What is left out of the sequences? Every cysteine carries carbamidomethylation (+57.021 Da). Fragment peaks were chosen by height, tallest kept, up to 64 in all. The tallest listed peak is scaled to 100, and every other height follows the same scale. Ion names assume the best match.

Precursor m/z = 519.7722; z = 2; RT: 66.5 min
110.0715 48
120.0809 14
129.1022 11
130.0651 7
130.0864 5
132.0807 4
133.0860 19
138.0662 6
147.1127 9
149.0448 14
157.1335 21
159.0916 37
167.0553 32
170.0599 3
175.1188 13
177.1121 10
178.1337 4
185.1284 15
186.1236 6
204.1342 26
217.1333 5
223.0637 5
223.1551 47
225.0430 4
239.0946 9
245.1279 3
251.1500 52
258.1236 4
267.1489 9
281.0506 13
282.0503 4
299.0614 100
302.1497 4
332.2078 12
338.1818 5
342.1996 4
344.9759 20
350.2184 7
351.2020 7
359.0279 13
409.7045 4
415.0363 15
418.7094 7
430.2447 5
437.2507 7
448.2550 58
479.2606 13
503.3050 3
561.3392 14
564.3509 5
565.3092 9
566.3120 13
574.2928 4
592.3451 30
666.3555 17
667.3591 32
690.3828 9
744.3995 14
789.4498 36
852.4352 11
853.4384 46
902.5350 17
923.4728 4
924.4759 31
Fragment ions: y1+ at 175.1188 | y5+ at 574.2928 | y7+ at 744.3995 | y2-NH3+ at 245.1279 | a2+ at 267.1489 | immonium F at 120.0809
Candidate sequences:
1. FFGITNPSR [very likely]
Chemical formula: C48H71N13O13
Error: +0.4 ppm
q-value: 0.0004
Observed mass: 1037.530 Da
Stretches of unproven order: G3-I4, T5-S8
Likely also present: HLVELPFGK, charge 2, m/z 520.30; its peaks: y1+ at 147.1127 | y2+ at 204.1342 | b2+ at 251.1500 | b3+ at 350.2184 | y3+ at 351.2020 | y4+ at 448.2550 | b4+ at 479.2606 | y5+ at 561.3392 | b5+ at 592.3451 | y6+ at 690.3828 | y7+ at 789.4498 | y8+ at 902.5350

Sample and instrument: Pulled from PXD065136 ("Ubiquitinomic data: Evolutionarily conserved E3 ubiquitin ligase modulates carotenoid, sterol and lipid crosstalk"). Sample species: Phaffia rhodozyma. Conditions of this sample: strain: CBS 6938; material: cells; time: 12 h culture; extract: K-ε-GG ubiquitin remnant peptide enrichment. Enzyme used for proteolysis: trypsin. Acquisition: HCD on Q Exactive HF-X.